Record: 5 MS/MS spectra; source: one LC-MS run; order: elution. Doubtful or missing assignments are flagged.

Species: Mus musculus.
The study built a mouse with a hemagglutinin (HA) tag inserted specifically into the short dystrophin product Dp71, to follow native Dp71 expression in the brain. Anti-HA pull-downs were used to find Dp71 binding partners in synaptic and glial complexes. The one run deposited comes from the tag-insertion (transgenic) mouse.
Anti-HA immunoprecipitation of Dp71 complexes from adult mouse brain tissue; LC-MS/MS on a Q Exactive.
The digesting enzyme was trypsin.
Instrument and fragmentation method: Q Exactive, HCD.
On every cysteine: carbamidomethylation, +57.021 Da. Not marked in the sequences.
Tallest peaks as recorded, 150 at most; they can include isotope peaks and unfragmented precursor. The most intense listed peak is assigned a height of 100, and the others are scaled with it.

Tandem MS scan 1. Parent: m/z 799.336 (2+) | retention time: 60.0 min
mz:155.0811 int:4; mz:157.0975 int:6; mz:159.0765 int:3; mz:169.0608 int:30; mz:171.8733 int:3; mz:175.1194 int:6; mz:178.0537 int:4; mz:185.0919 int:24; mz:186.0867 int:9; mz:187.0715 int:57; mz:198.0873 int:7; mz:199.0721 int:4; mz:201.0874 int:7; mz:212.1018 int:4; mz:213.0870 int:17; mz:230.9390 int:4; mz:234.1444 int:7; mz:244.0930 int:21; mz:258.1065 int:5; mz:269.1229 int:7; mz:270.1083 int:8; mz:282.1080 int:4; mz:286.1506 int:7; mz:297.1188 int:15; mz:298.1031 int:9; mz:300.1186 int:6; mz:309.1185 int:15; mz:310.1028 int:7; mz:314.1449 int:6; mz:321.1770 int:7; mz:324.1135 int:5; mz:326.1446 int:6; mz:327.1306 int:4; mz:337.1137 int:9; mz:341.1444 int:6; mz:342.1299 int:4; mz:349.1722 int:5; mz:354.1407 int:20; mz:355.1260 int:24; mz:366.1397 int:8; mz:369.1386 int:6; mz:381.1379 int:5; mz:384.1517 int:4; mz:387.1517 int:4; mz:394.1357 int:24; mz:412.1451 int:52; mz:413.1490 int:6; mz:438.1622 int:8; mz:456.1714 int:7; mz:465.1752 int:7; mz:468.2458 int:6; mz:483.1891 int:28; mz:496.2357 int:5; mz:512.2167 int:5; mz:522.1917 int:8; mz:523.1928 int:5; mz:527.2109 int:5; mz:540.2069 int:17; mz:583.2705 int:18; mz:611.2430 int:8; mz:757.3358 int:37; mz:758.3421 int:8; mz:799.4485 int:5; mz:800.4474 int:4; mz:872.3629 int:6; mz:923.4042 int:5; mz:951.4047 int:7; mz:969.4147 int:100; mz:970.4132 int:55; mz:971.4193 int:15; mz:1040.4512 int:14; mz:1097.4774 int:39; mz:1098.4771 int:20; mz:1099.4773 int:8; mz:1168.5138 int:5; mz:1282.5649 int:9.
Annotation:
- y2 +SK, 234.14
- y3 +S, 321.18
- y4 +F, 468.25
- y5 +S[+27.9949], 583.27
- y7 +SS, 757.34
- y8 +D, 872.36
- y9 +P, 969.41
- y10 +A, 1040.45
- y11 +G, 1097.48
- y12 +A, 1168.51
- y14 +GG, 1282.56
- b2 +EG, 187.07
- y9-H2O, 951.40
- y10-NH3²⁺, 512.22
- b2-H2O, 169.06
- b3-H2O, 298.10
- b4-H2O, 355.13
- b5-H2O, 412.15
- b6-H2O, 483.19
- b7-H2O, 540.21
- b8-H2O, 611.24
- a2, 159.08
- internal PD-CO, 185.09
- internal GGA, 186.09
- internal PD, 213.09
- internal GEG, 244.09
- internal PDS-H2O, 282.11
- internal PDS, 300.12
- internal GAPD, 341.14
- internal PDSS, 387.15
- b5-H2O M+1, 413.15
- y7 M+1, 758.34
- y9 M+1, 970.41
- y9 M+2, 971.42
- y11 M+1, 1098.48
- y11 M+2, 1099.48
Peptide: EGEGGAGAPDSSS[+27.9949]FSSK
How sure: 60%
Lower-ranked matches: EGEGGAGAPDSSSFS[+27.9949]SK (25%); something else (15%)
The site of the modification is ambiguous.
Precursor neutral mass: 1596.657 Da

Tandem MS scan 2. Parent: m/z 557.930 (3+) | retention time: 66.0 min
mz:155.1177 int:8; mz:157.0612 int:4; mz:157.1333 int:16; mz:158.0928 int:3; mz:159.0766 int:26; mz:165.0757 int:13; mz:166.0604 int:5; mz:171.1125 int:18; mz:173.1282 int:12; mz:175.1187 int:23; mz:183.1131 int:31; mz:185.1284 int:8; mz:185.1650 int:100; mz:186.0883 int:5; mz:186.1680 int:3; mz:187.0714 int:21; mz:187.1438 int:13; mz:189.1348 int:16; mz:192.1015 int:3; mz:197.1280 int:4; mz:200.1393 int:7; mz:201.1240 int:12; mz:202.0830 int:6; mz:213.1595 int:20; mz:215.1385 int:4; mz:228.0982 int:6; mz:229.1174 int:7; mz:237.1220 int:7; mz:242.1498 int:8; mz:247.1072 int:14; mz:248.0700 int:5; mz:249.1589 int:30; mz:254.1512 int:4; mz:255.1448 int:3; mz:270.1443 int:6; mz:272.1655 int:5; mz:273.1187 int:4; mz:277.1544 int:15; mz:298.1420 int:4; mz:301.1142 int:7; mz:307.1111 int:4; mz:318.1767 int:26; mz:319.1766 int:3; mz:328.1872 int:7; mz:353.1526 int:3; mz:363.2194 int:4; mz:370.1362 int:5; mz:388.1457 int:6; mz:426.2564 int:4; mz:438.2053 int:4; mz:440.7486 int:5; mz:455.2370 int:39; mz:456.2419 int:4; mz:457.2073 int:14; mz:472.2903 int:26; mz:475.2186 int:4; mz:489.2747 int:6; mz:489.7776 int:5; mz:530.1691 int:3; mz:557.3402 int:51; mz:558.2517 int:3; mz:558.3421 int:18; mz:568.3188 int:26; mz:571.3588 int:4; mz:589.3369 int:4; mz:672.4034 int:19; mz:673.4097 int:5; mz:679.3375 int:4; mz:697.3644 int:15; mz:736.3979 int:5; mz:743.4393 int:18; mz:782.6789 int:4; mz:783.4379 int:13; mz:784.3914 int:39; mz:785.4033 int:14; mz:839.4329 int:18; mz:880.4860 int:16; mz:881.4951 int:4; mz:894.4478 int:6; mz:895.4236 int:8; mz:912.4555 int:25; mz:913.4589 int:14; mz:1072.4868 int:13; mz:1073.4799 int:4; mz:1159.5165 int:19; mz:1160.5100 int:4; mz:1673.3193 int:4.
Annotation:
- y1 +R, 175.12
- y2 +E[+14.0157], 318.18
- y3 +H, 455.24
- y4 +L, 568.32
- y5 +E, 697.36
- y6 +S, 784.39
- y7 +Q, 912.46
- y8 +C, 1072.49
- y9 +S, 1159.52
- b2 +VL, 213.16
- b3 +D, 328.19
- y1-NH3, 158.09
- y3-NH3, 438.21
- y7-H2O, 894.45
- y7-NH3, 895.42
- a2, 185.17
- internal DA-CO, 159.08
- internal AN, 186.09
- internal DA, 187.07
- internal LD-CO, 201.12
- internal NS, 202.08
- internal LD, 229.12
- internal SC, 248.07
- internal ANS, 273.12
- internal DAN, 301.11
- internal DANS, 388.15
- a2 M+1, 186.17
- y2 M+1, 319.18
- y3 M+1, 456.24
- y7 M+1, 913.46
- y9 M+1, 1160.51
Peptide: VLDANSCQSELHE[+14.0157]R
How sure: 70%
Lower-ranked matches: VLDANSCQSELHER[+14.0157] (20%)
The site of the modification is ambiguous.
Precursor neutral mass: 1670.768 Da

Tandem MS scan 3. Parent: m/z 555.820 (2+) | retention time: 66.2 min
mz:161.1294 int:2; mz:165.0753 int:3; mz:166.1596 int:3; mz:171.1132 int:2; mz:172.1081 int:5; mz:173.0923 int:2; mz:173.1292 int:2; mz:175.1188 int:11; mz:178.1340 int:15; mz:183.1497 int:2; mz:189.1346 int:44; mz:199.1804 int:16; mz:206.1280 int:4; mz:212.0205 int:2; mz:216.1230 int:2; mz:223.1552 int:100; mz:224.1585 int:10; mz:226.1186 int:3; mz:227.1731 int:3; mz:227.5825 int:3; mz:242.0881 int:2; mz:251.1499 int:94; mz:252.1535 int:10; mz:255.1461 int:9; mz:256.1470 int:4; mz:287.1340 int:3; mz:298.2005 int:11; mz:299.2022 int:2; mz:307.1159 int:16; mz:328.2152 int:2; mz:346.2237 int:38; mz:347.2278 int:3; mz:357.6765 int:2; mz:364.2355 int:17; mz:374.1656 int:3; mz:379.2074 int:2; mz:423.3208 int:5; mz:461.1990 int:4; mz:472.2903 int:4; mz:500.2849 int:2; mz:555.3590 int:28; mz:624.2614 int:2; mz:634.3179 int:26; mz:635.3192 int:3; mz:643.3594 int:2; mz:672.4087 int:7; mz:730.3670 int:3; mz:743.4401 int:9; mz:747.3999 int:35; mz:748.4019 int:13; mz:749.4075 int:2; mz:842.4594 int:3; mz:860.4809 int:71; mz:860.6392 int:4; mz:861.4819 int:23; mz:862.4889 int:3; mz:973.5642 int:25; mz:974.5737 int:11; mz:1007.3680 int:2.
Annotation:
- y1 +R[+14.0157], 189.13
- y6, 634.32
- y7 +I, 747.40
- y8 +I, 860.48
- y9 +L, 973.56
- b2 +HL, 251.15
- b3 +I, 364.24
- y1-NH3, 172.11
- y2-NH3, 287.13
- y3-NH3, 374.17
- y4-NH3, 461.20
- y7-NH3, 730.37
- y8-H2O, 842.46
- b3-H2O, 346.22
- a2, 223.16
- internal IG, 171.11
- internal LI-CO, 199.18
- internal LI, 227.17
- a2 M+1, 224.16
- b2 M+1, 252.15
- b3-H2O M+1, 347.23
- y6 M+1, 635.32
- y7 M+1, 748.40
- y7 M+2, 749.41
- y8 M+1, 861.48
- y8 M+2, 862.49
- y9 M+1, 974.57
Peptide: HLIIGVSSDR[+14.0157]
How sure: 65%
Lower-ranked matches: HLIIGVSSD[+14.0157]R (25%)
The site of the modification is ambiguous.
Precursor neutral mass: 1109.625 Da

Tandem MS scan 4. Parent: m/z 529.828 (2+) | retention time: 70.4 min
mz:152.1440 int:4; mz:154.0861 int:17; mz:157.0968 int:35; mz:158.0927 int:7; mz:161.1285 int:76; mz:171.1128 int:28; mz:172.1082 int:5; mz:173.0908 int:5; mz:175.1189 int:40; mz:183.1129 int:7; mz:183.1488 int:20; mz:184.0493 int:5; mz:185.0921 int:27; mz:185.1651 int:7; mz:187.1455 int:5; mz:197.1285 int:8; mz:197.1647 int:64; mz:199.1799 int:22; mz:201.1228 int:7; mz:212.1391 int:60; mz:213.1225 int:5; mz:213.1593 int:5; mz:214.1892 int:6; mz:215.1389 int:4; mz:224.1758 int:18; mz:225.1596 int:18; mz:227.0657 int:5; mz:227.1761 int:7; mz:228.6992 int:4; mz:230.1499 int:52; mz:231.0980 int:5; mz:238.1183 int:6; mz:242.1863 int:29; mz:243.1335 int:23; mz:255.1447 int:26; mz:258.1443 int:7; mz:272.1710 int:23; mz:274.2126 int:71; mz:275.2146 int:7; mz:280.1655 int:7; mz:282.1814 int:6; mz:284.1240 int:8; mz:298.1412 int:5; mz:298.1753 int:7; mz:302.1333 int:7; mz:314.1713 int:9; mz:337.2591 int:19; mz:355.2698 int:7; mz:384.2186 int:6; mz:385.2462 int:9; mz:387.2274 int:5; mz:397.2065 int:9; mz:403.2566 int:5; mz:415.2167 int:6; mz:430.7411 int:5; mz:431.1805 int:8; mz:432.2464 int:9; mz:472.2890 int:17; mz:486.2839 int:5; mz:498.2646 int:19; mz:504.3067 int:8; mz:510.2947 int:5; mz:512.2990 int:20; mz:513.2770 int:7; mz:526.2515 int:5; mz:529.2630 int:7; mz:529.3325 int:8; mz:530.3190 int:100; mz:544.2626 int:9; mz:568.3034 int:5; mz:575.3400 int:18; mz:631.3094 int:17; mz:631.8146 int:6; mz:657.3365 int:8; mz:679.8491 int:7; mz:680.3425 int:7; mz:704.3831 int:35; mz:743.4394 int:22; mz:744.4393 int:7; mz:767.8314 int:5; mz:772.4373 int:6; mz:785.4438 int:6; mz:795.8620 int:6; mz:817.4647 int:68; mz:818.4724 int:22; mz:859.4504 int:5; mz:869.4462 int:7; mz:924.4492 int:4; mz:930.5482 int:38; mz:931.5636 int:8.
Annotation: no ion series assigned
Peptide: no peptide assigned
Precursor neutral mass: 1057.641 Da

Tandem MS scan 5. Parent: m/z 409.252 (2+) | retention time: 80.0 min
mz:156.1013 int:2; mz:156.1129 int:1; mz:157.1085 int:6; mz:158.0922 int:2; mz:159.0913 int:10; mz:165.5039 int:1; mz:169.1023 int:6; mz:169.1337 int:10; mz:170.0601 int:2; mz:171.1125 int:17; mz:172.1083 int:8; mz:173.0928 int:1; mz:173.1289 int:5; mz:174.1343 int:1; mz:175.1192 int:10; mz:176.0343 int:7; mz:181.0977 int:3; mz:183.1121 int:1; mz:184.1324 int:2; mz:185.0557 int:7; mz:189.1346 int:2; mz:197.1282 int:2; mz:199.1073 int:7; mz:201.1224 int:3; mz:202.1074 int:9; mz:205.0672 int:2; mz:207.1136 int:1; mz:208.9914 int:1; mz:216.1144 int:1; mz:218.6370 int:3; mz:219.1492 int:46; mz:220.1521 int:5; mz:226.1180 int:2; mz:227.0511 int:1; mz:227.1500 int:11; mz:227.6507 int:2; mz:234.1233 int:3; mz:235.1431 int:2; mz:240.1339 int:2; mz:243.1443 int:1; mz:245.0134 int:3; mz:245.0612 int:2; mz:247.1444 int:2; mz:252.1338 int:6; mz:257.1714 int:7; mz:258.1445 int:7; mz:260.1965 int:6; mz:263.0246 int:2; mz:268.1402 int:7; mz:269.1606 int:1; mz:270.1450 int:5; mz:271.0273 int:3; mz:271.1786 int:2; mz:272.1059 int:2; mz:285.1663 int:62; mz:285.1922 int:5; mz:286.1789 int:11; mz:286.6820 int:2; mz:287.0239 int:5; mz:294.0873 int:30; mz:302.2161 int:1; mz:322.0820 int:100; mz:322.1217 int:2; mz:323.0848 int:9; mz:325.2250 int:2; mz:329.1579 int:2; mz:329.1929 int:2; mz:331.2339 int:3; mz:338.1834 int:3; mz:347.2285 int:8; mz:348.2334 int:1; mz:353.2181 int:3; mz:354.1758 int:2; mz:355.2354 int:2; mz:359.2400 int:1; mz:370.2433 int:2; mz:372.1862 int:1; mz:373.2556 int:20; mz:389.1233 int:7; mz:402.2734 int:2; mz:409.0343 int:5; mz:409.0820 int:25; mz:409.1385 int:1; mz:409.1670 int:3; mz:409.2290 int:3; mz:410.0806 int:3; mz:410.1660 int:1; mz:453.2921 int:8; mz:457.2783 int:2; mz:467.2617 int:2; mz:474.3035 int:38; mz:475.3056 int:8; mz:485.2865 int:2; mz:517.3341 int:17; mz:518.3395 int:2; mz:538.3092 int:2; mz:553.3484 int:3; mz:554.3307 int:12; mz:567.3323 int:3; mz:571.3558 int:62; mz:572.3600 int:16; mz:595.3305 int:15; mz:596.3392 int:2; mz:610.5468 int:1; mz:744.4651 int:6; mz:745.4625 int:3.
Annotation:
- y1 +R[+14.0157], 189.13
- y2 +L, 302.22
- y3 +A, 373.26
- y4 +T, 474.30
- y5 +P, 571.36
- y5²⁺, 286.18
- b2 +FV, 247.14
- y1-NH3, 172.11
- y2-NH3, 285.19
- y4-NH3, 457.28
- y5-H2O, 553.35
- y5-NH3, 554.33
- a2, 219.15
- internal PTA-H2O, 252.13
- internal PTA, 270.15
- a2 M+1, 220.15
- y5²⁺ M+1, 286.68
- y4 M+1, 475.31
- y5 M+1, 572.36
Peptide: FVPTALR[+14.0157]
How sure: 85%
Lower-ranked matches: something else (15%)
Molecular formula: C39H64N10O9 | Precursor neutral mass: 816.489 Da